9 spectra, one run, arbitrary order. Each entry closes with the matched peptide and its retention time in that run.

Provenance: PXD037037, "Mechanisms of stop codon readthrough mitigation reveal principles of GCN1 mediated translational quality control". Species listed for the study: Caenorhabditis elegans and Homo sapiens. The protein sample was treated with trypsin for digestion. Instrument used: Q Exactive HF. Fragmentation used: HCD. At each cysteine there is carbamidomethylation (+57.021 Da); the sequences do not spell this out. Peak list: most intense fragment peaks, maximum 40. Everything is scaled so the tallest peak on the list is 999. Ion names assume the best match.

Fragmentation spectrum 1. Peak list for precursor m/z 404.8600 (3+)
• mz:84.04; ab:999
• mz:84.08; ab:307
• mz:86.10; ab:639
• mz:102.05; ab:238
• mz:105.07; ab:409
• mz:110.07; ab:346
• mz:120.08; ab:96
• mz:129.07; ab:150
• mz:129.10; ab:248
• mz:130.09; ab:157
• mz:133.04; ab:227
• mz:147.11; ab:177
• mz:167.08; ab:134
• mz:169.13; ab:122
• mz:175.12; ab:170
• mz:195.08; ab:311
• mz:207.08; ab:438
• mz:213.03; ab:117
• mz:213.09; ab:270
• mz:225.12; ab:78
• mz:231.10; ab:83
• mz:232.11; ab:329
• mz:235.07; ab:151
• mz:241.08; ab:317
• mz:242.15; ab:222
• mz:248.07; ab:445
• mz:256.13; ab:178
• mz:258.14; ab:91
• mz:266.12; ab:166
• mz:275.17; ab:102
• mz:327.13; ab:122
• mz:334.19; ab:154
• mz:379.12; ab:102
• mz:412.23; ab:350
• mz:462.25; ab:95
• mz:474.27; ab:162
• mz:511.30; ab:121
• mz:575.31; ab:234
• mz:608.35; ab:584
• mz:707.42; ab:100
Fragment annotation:
147.11	y(1) +K
275.17	y(2) +Q
412.23	y(3) +H
511.30	y(4) +V
608.35	y(5) +P
707.42	y(6) +V
129.10	y(1)-H2O
130.09	y(1)-NH3
258.14	y(2)-NH3
241.08	b(2)-H2O
102.05	a(1)
231.10	a(2)
334.19	internal-PVH
462.25	internal-PVHQ
84.04	E-H2O immonium
84.08	K-NH3 immonium
110.07	H immonium
133.04	C(cam) immonium
Candidate: EESCVPVHQK - very high, 99%
Retention time: 14.0 min

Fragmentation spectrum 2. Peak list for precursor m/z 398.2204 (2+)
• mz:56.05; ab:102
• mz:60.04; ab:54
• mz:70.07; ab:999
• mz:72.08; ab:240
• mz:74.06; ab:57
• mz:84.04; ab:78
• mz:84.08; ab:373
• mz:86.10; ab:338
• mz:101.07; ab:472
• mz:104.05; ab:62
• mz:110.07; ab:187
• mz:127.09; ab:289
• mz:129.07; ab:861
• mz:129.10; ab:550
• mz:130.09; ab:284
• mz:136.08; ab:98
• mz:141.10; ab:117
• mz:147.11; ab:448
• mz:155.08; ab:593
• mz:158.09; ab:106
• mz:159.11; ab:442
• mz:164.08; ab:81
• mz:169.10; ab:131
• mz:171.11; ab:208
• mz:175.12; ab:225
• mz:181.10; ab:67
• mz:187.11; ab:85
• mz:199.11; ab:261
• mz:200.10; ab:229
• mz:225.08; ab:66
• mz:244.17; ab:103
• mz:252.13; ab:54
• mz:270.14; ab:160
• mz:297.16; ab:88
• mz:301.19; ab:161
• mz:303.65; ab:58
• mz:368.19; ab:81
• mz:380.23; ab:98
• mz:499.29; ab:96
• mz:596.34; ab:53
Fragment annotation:
147.11	y(1) +K
301.19	y(3) +PG
499.29	y(5) +TP
596.34	y(6) +P
129.07	b(2) +GA
200.10	b(3) +A
297.16	b(4) +P
129.10	y(1)-H2O
130.09	y(1)-NH3
187.11	y(2)-NH3
380.23	y(4)-H2O
101.07	a(2)
127.09	internal-PG-CO
141.10	internal-AP-CO
155.08	internal-PG
169.10	internal-AP
171.11	internal-PT-CO
181.10	internal-PT-H2O
199.11	internal-PT
252.13	internal-PPG
270.14	internal-APT
70.07	P immonium
74.06	T immonium
84.08	K-NH3 immonium
Candidate: GAAPTPPGK - very high, 99%
Retention time: 14.6 min

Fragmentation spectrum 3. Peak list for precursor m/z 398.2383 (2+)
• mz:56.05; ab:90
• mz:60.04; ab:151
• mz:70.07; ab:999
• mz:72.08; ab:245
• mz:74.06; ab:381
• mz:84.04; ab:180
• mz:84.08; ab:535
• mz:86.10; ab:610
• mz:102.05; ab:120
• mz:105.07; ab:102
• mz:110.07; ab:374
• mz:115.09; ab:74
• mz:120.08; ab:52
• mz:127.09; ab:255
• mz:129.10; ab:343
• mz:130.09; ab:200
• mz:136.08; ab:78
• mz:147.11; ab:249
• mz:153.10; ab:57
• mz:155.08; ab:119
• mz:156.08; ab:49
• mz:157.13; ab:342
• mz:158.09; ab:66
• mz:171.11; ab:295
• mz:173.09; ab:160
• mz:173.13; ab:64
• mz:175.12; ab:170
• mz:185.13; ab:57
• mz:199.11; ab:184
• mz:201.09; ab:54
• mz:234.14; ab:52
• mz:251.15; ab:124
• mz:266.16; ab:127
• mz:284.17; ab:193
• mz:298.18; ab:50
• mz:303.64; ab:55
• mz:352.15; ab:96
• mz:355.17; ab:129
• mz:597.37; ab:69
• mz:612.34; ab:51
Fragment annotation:
147.11	y(1) +K
284.17	y(2) +H
597.37	y(5) +TVI
199.11	b(2) +TP
129.10	y(1)-H2O
130.09	y(1)-NH3
266.16	y(2)-H2O
74.06	a(1)
171.11	a(2)
251.15	internal-IH
298.18	internal-PTV
70.07	P immonium
72.08	V immonium
84.08	K-NH3 immonium
86.10	L/I immonium
110.07	H immonium
Candidate: TPTVIHK - high, 90%
Retention time: 13.5 min

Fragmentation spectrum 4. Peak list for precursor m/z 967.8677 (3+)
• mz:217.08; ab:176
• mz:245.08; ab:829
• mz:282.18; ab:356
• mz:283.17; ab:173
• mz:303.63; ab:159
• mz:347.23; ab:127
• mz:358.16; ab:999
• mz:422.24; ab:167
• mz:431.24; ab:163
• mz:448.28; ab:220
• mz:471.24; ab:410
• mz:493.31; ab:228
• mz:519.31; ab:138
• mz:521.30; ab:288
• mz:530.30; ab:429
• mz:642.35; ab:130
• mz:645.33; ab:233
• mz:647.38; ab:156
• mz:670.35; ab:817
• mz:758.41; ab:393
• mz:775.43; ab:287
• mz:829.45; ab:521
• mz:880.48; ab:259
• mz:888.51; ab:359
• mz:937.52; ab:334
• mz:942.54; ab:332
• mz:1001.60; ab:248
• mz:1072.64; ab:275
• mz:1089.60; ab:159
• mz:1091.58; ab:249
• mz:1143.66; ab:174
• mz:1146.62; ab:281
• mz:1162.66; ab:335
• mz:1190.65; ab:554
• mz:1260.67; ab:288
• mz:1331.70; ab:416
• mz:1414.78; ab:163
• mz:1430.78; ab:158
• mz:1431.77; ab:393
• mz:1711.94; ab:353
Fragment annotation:
431.24	y(4)
530.30	y(5) +V
645.33	y(6) +D
758.41	y(7) +L
829.45	y(8) +A
942.54	y(9) +L
1089.60	y(10) +F
1146.62	y(11) +G
1260.67	y(12) +N
1331.70	y(13) +A
1430.78	y(14) +V
1711.94	y(17) +PAL
670.35	b(6)
880.48	b(8) +PL
937.52	b(9) +G
1091.58	b(11) +PG
1190.65	b(12) +V
1162.66	a(12)
282.18	internal-PAL
422.24	internal-PLGPG
521.30	internal-PLGPGV
Candidate: ERGEVVPLGPGVPALVANGFLALDVAANR - very high, 99%
Retention time: 131.6 min

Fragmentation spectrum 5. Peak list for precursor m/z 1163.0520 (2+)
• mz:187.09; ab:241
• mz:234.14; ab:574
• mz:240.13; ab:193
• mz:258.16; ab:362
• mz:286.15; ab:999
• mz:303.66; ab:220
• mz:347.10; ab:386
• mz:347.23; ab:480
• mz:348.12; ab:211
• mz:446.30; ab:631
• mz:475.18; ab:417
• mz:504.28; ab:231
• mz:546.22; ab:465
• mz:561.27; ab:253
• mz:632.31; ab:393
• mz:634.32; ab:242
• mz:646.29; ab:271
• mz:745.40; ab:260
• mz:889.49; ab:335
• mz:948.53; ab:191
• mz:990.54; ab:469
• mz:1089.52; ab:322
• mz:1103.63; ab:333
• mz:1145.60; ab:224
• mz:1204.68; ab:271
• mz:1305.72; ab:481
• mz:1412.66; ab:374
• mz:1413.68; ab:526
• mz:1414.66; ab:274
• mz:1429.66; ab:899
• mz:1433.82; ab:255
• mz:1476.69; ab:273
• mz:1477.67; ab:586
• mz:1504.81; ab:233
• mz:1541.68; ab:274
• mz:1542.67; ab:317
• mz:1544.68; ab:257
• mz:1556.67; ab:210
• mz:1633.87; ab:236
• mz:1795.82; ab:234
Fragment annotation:
234.14	y(2) +SK
347.23	y(3) +I
446.30	y(4) +V
889.49	y(8)
990.54	y(9) +T
1103.63	y(10) +L
1204.68	y(11) +T
1305.72	y(12) +T
1504.81	y(14) +AQ
1633.87	y(15) +E
347.10	b(3) +ADC
348.12	internal-M[Oxidation]EA
475.18	internal-PTM[Oxidation]E
546.22	internal-PTM[Oxidation]EA
Candidate: ADCPTM[Oxidation]EAQTTLTTNDIVISK - very high, 99%
Retention time: 72.7 min

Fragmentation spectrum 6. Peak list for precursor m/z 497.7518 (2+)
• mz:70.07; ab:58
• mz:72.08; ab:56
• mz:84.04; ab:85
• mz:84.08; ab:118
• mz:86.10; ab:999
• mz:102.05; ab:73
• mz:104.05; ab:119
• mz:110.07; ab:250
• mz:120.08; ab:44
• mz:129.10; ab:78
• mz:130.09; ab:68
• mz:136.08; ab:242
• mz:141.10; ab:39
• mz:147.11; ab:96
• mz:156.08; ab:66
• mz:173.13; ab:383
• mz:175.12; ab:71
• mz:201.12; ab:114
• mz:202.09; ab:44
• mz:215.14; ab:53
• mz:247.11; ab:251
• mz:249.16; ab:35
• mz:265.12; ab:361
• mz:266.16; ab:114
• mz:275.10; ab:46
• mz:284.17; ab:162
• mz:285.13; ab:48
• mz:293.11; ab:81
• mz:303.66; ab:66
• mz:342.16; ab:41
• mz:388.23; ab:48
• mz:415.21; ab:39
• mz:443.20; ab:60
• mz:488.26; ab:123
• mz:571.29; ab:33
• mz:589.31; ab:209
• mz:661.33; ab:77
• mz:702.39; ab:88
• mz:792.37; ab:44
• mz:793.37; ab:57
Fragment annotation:
147.11	y(1) +K
284.17	y(2) +H
488.26	y(4) +GF
589.31	y(5) +T
702.39	y(6) +L
293.11	b(2) +EY
129.10	y(1)-H2O
130.09	y(1)-NH3
266.16	y(2)-H2O
571.29	y(5)-H2O
275.10	b(2)-H2O
102.05	a(1)
265.12	a(2)
215.14	internal-LT
285.13	internal-FH
342.16	internal-GFH
443.20	internal-TGFH
84.04	E-H2O immonium
84.08	K-NH3 immonium
86.10	L/I immonium
110.07	H immonium
120.08	F immonium
136.08	Y immonium
Candidate: EYLTGFHK - very high, 99%
Retention time: 34.1 min

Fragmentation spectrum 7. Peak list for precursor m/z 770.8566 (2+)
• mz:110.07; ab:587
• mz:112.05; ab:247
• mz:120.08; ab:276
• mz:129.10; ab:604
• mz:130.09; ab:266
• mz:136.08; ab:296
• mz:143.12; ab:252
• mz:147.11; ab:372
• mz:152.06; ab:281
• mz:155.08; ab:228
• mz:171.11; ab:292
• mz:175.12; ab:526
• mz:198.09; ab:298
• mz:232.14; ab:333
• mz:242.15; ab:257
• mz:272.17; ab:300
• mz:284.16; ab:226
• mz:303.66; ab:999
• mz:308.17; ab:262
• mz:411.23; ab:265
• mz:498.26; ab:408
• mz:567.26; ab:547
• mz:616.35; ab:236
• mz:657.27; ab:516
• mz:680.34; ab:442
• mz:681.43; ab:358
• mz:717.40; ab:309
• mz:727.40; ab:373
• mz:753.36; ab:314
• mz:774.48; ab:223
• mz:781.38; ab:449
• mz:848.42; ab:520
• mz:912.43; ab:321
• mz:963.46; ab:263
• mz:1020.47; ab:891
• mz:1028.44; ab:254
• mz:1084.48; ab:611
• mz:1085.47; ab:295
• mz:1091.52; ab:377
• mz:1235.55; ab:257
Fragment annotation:
175.12	y(1) +R
232.14	y(2) +G
567.26	y(5) +SM[Oxidation]T
680.34	y(6) +L
781.38	y(7) +T
912.43	y(8) +M
1084.48	y(10) +GD
242.15	b(3) +AGL
848.42	y(8)-CH4SO
1091.52	y(11)-CH4SO
Candidate: AGLGSAGDMTLSM[Oxidation]TGR - very high, 99%
Retention time: 54.8 min

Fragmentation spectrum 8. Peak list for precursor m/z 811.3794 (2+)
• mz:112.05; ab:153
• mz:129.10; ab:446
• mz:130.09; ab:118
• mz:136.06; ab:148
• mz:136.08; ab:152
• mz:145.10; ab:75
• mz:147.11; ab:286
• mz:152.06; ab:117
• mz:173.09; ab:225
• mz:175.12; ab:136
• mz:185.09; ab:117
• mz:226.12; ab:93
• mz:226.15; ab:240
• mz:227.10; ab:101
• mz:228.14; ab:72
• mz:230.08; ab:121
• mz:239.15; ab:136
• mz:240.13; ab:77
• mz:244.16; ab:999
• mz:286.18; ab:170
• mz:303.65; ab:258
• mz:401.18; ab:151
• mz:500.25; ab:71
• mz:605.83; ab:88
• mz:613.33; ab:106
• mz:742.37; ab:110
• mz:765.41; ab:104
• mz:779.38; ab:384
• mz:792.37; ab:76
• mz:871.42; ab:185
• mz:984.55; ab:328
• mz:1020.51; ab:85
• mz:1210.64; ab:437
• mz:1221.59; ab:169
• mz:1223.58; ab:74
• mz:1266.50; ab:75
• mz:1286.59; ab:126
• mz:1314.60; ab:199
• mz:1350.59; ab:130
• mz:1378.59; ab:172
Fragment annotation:
147.11	y(1) +K
244.16	y(2) +P
1221.59	y(10)
401.18	b(3) +RED
500.25	b(4) +V
613.33	b(5) +L
742.37	b(6) +E
871.42	b(7) +E
1378.59	b(11)
129.10	y(1)-H2O
130.09	y(1)-NH3
226.15	y(2)-H2O
1314.60	b(11)-CH4SO
1350.59	a(11)
779.38	prec-CH4SO^2+
Candidate: REDVLEECM[Oxidation]SLPK - very high, 99%
Retention time: 46.5 min

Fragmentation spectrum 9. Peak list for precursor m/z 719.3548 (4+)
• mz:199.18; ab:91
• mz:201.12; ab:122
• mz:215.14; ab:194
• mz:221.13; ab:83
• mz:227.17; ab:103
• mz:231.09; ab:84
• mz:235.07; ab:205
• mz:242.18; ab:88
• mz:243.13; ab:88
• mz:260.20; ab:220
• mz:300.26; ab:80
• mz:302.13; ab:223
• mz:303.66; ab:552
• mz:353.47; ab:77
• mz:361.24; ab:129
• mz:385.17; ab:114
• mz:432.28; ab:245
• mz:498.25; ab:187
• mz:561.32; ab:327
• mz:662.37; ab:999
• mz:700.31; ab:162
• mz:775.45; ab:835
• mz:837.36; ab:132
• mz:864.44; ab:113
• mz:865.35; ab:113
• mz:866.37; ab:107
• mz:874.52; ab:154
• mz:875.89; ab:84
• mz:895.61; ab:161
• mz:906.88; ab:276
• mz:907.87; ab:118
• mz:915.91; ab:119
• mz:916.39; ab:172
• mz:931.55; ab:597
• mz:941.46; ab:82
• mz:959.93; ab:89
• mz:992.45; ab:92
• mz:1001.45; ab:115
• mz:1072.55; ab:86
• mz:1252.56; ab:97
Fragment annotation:
260.20	y(2) +IK
361.24	y(3) +T
432.28	y(4) +A
561.32	y(5) +E
662.37	y(6) +T
775.45	y(7) +I
874.52	y(8) +V
931.55	y(9) +G
235.07	b(2) +M[Oxidation]S
1252.56	b(11)
700.31	b(12)^2+ +M[Oxidation]
865.35	b(16)^2+
242.18	y(2)-H2O
837.36	b(8)-H2O
906.88	b(17)-H2O^2+
215.14	internal-TL
231.09	internal-TE
302.13	internal-TEA
Candidate: M[Oxidation]STGPDIHHFIM[Oxidation]GSEGTLGVITEATIK - very high, 99%
Retention time: 98.9 min